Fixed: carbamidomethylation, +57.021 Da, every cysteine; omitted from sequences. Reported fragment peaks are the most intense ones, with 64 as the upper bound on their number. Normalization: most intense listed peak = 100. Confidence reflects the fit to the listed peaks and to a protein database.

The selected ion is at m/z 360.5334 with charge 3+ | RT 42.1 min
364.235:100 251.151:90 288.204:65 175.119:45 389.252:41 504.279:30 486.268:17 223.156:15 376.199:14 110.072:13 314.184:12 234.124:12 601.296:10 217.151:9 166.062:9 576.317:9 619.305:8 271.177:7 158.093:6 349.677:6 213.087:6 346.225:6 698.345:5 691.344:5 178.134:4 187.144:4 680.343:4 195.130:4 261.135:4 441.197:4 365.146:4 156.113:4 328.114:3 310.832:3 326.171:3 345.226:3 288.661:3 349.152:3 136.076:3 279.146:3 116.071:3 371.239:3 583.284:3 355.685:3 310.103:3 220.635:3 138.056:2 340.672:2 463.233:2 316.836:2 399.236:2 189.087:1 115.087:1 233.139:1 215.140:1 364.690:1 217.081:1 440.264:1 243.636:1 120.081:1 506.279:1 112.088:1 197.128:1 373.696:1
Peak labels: y1 = 175.119; y2 = 288.204; y3 = 389.252; y3++ = 195.130; y4 = 504.279; y5 = 619.305; b2 = 251.151; b3 = 364.235; b5 = 576.317; b5++ = 288.661; b6 = 691.344; y1-NH3 = 158.093; y2-NH3 = 271.177; y3-H2O = 371.239; y4-H2O = 486.268; y4-H2O++ = 243.636; y5-H2O = 601.296; y6-H2O = 698.345; y6-H2O++ = 349.677; b2-H2O = 233.139; b3-H2O = 346.225; a2 = 223.156; internal TL-CO = 187.144; internal N[Deamidated]T-CO = 189.087; internal TL-H2O = 197.128; internal PD = 213.087; internal TL = 215.140; internal N[Deamidated]T = 217.081; internal LPD = 326.171; internal PDN[Deamidated] = 328.114; internal LPDN[Deamidated] = 441.197; internal HLPD = 463.233; Imm-H = 110.072; Imm-R-NH3 = 112.088
Ranking:
1. LHLPDN[Deamidated]TLR (99%)
Formula: C47H78N14O15 | Calculated mass: 1078.5771 Da | Error: +1.2 ppm | Bond coverage: 7 of 8 | From protein: Interleukin-27 receptor subunit alpha (IL27RA, Q6UWB1) | Location: 506-514 | Taxon: Homo sapiens | Observed mass: 1078.578 Da | Order not shown by the fragments: L1-H2

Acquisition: Species: Homo sapiens. The digest was prepared with trypsin. Fragment ions were generated by HCD.